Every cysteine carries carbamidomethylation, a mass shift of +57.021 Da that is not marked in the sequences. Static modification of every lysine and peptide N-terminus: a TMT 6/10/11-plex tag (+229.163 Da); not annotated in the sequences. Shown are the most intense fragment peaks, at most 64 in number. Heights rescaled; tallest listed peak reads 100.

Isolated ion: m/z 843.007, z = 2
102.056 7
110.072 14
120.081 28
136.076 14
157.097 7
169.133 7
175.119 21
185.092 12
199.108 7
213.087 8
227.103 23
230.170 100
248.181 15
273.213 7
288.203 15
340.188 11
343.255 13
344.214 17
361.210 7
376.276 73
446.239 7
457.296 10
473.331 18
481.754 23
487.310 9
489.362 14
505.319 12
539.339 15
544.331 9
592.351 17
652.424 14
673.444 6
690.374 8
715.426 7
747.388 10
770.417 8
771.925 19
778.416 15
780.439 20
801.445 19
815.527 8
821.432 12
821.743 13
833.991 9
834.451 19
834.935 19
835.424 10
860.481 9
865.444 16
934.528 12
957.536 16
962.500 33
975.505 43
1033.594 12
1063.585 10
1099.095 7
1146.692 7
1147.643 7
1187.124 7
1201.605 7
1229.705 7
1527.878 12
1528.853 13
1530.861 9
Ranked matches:
1. NLSGGYLVLYK	firm, 99%
PTMs: only the fixed ones
Calculated mass: 1683.9965 Da
Backbone bonds with an ion: 8 of 10
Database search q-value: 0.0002
Organism: Rattus norvegicus
Residues whose order the peaks leave open: G4-Y6
Fragment assignments:
| m/z | ion |
|---|---|
| 136.076 | immonium Y |
| 230.170 | intact tag |
| 344.214 | b(1) |
| 376.276 | y(1) |
| 457.296 | b(2) |
| 539.339 | y(2) |
| 544.331 | b(3) |
| 652.424 | y(3) |
| 821.432 | b(6) |
| 833.991 | p-H2O(2+) |
| 934.528 | b(7) |
| 1033.594 | b(8) |
| 1146.692 | b(9) |

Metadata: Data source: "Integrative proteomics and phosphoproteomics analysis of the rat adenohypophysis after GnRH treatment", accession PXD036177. The sample is from Rattus norvegicus. Sample conditions: material: adenohypophysis; multiplexed conditions: negative control and GnRH (gonadorelin) treated. The enzyme used for digestion was trypsin. For these measurements the instrument was Q Exactive HF and fragmentation was done by HCD.